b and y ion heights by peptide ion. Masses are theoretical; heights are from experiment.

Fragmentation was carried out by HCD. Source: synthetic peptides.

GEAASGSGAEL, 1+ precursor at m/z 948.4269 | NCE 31
187.071=292 b2
258.108=999 b3
261.145=139 y2
329.146=178 b4
416.178=248 b5
473.199=114 b6
476.235=122 y5
533.257=234 y6
560.231=352 b7
617.253=314 b8
620.289=373 y7
688.290=321 b9
817.332=164 b10

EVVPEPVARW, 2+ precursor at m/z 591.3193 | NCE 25
205.097=6 y1
229.118=545 b2
314.682=53 y5^2+
328.187=179 b3
361.198=11 y2
379.203=5 y6^2+
425.239=4 b4
427.730=999 y7^2+
432.235=21 y3
477.264=261 y8^2+
531.304=6 y4
554.282=5 b5
628.357=314 y5
750.403=1 b7
757.399=30 y6
821.440=1 b8
854.452=806 y7
953.520=55 y8
977.541=2 b9

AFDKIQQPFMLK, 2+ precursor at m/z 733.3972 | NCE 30
147.113=465 y1
219.113=250 b2
260.197=469 y2
334.140=90 b3
391.237=250 y3
416.222=71 b7^2+
462.235=171 b4
538.306=167 y4
566.831=391 y9^2+
575.319=535 b5
624.344=482 y10^2+
635.359=999 y5
697.879=157 y11^2+
703.377=214 b6
763.417=136 y6
831.436=380 b7
891.476=576 y7
1004.560=755 y8
1075.557=180 b9
1132.655=82 y9
1206.598=169 b10
1247.682=247 y10
1319.682=67 b11

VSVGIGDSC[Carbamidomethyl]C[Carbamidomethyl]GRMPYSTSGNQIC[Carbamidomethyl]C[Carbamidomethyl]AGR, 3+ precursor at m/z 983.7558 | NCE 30
175.119=34 y1
187.108=190 b2
232.140=52 y2
286.176=13 b3
303.178=37 y3
343.198=255 b4
456.282=61 b5
463.208=74 y4
513.303=7 b6
561.743=8 y10^2+
623.239=238 y5
624.777=10 b12^2+
628.330=9 b7
690.297=9 b13^2+
736.323=157 y6
785.840=63 y14^2+
820.355=20 b15^2+
851.361=29 y15^2+
864.381=90 y7
929.411=33 y16^2+
957.911=94 b18^2+
957.922=94 y17^2+
978.424=133 y8
1035.423=153 b10
1035.446=153 y9
1037.937=78 y18^2+
1107.472=9 b21^2+
1117.953=112 y19^2+
1122.478=152 y10
1161.469=394 y20^2+
1218.982=181 y21^2+
1223.526=96 y11
1247.493=999 y22^2+
1304.035=151 y23^2+
1310.558=108 y12
1324.045=54 b24^2+
1332.546=399 y24^2+
1379.586=63 b13
1382.080=72 y25^2+
1473.621=31 y13
1570.674=45 y14

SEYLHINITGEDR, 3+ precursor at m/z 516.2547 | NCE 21
175.119=11 y1
217.082=260 b2
238.609=5 y4^2+
289.132=71 y5^2+
290.146=22 y2
315.648=3 b5^2+
345.674=15 y6^2+
372.190=6 b6^2+
380.145=27 b3
402.696=3 y7^2+
419.188=16 y3
429.211=66 b7^2+
459.238=9 y8^2+
476.210=220 y4
485.753=60 b8^2+
493.229=5 b4
527.767=121 y9^2+
536.277=75 b9^2+
564.788=4 b10^2+
577.258=222 y5
584.309=135 y10^2+
629.309=2 b11^2+
630.288=15 b5
665.841=999 y11^2+
690.342=28 y6
730.362=53 y12^2+
743.372=11 b6
804.385=28 y7
857.415=92 b7
917.469=15 y8
970.499=46 b8
1054.528=3 y9
1071.547=2 b9
1128.568=1 b10

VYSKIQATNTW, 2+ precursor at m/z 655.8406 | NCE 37
205.097=999 y1
263.139=487 b2
306.145=820 y2
350.171=151 b3
420.188=37 y3
478.266=167 b4
521.235=12 y4
553.796=9 b10^2+
591.350=380 b5
719.409=173 b6
790.446=128 b7
833.415=10 y7
891.493=53 b8
961.510=39 y8
1005.536=63 b9
1048.542=105 y9
1106.584=16 b10
1211.605=19 y10

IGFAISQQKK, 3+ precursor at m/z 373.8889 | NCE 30
147.113=255 y1
171.113=193 b2
275.208=153 y2
309.682=64 y5^2+
366.224=224 y6^2+
389.218=77 b4
401.743=267 y7^2+
403.266=99 y3
475.277=114 y8^2+
503.788=269 y9^2+
531.325=119 y4
618.357=999 y5
731.441=515 y6
802.478=450 y7

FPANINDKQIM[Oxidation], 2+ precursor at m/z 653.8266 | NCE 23
166.053=406 y1
245.128=171 b2
279.137=320 y2
316.166=153 b3
407.196=59 y3
430.208=117 b4
514.762=92 b9^2+
531.766=50 y9^2+
535.291=84 y4
543.293=191 b5
571.304=414 b10^2+
580.292=999 y10^2+
650.318=100 y5
657.336=46 b6
764.361=455 y6
772.362=88 b7
877.445=151 y7
900.457=145 b8
991.488=215 y8
1028.516=220 b9
1062.525=289 y9
1141.600=294 b10
1159.578=18 y10

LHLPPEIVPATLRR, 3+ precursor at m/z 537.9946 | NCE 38
175.119=242 y1
251.150=999 b2
273.180=4 y4^2+
331.220=7 y2
357.224=119 y6^2+
364.234=358 b3
406.759=26 y7^2+
444.304=6 y3
463.301=50 y8^2+
498.797=4 b9^2+
527.822=51 y9^2+
545.352=11 y4
558.340=21 b5
576.348=433 y10^2+
624.875=759 y11^2+
681.417=115 y12^2+
687.382=28 b6
713.442=245 y6
800.466=19 b7
812.510=47 y7
899.535=6 b8
925.594=29 y8
996.588=13 b9
1054.637=27 y9
1151.690=75 y10

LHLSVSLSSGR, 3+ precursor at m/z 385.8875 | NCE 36
175.119=287 y1
232.140=150 y2
251.150=974 b2
319.172=345 y3
364.234=373 b3
406.204=999 y4
419.245=50 b8^2+
451.266=139 b4
519.289=162 y5
550.335=30 b5
606.321=63 y6
637.367=20 b6

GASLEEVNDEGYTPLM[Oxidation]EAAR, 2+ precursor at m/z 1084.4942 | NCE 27
175.119=86 y1
216.098=63 b3
246.156=87 y2
317.193=103 y3
329.182=51 b4
446.236=98 y4
458.225=80 b5
587.267=120 b6
593.271=87 y5
686.336=207 b7
803.408=999 y7
904.456=552 y8
915.405=39 b9
1020.465=40 y18^2+
1044.448=51 b10
1067.519=162 y9
1124.541=569 y10
1253.583=293 y11
1264.533=89 b12
1365.580=124 b13
1368.610=271 y12
1482.653=754 y13
1581.721=310 y14
1710.764=156 y15
1839.807=91 y16

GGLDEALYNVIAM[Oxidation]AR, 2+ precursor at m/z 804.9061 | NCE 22
175.119=75 y1
228.134=29 b3
246.156=137 y2
343.161=112 b4
393.191=190 y3
464.229=506 y4
472.204=106 b5
543.241=292 b6
577.313=467 y5
633.829=36 y11^2+
656.325=391 b7
676.381=199 y6
691.343=40 y12^2+
747.885=25 y13^2+
790.424=627 y7
819.388=256 b8
933.431=65 b9
953.487=999 y8
1032.500=224 b10
1066.571=479 y9
1137.609=318 y10
1145.584=190 b11
1216.621=81 b12
1266.651=92 y11
1363.656=79 b13
1381.678=33 y12
1434.693=32 b14